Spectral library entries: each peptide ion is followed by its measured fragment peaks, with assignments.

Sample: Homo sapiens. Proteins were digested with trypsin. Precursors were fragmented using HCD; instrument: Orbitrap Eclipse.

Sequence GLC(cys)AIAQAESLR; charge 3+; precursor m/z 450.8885
mass = 887.49 intensity = 3 annotation = y(8)
mass = 774.41 intensity = 13 annotation = y(7)
mass = 739.37 intensity = 9
mass = 703.37 intensity = 16 annotation = y(6)
mass = 686.35 intensity = 44 annotation = y(6)-17
mass = 685.36 intensity = 3 annotation = y(6)-18
mass = 668.34 intensity = 5
mass = 648.29 intensity = 16 annotation = b(6)
mass = 620.29 intensity = 3 annotation = a(6)
mass = 577.25 intensity = 20 annotation = b(5)
mass = 575.32 intensity = 100 annotation = y(5)
mass = 558.30 intensity = 4
mass = 557.31 intensity = 5 annotation = y(5)-18
mass = 549.25 intensity = 6 annotation = a(5)
mass = 535.20 intensity = 10
mass = 504.28 intensity = 63 annotation = y(4)
mass = 490.18 intensity = 3
mass = 487.26 intensity = 5
mass = 486.27 intensity = 18 annotation = y(4)-18
mass = 478.18 intensity = 8 annotation = internal C(cys)AIA
mass = 464.16 intensity = 23 annotation = b(4)
mass = 446.15 intensity = 3 annotation = b(4)-18
mass = 435.14 intensity = 3
mass = 407.14 intensity = 13 annotation = internal LC(cys)A
mass = 393.13 intensity = 3 annotation = b(3)
mass = 379.15 intensity = 3
mass = 375.24 intensity = 58 annotation = y(3)
mass = 370.68 intensity = 3
mass = 358.21 intensity = 6 annotation = y(3)-17
mass = 343.19 intensity = 10 annotation = y(6)-18^2+
mass = 322.19 intensity = 3
mass = 313.19 intensity = 3 annotation = internal IAQ
mass = 311.17 intensity = 7
mass = 310.65 intensity = 9
mass = 294.06 intensity = 11 annotation = internal C(cys)A
mass = 288.20 intensity = 8 annotation = y(2)
mass = 288.14 intensity = 5
mass = 286.12 intensity = 4
mass = 275.13 intensity = 9
mass = 272.11 intensity = 11
mass = 271.18 intensity = 7 annotation = y(2)-17
mass = 266.15 intensity = 3
mass = 266.06 intensity = 3 annotation = internal C(cys)A-28
mass = 254.15 intensity = 5
mass = 242.15 intensity = 4
mass = 240.13 intensity = 9
mass = 223.02 intensity = 3
mass = 201.12 intensity = 5 annotation = internal SL
mass = 201.09 intensity = 3 annotation = internal AE
mass = 200.10 intensity = 7 annotation = internal AQ
mass = 185.13 intensity = 4 annotation = internal AI
mass = 183.08 intensity = 5 annotation = internal AE-18
mass = 175.12 intensity = 29 annotation = y(1)
mass = 173.13 intensity = 7 annotation = internal SL-28
mass = 173.09 intensity = 5 annotation = internal AE-28
mass = 171.11 intensity = 7 annotation = b(2)
mass = 158.09 intensity = 7 annotation = y(1)-17
mass = 157.13 intensity = 5 annotation = internal AI-28
mass = 155.08 intensity = 6
mass = 154.00 intensity = 3
mass = 143.12 intensity = 23 annotation = a(2)
mass = 120.08 intensity = 3
mass = 102.06 intensity = 3 annotation = imm. E
mass = 101.07 intensity = 6 annotation = imm. Q
Conf.: fairly high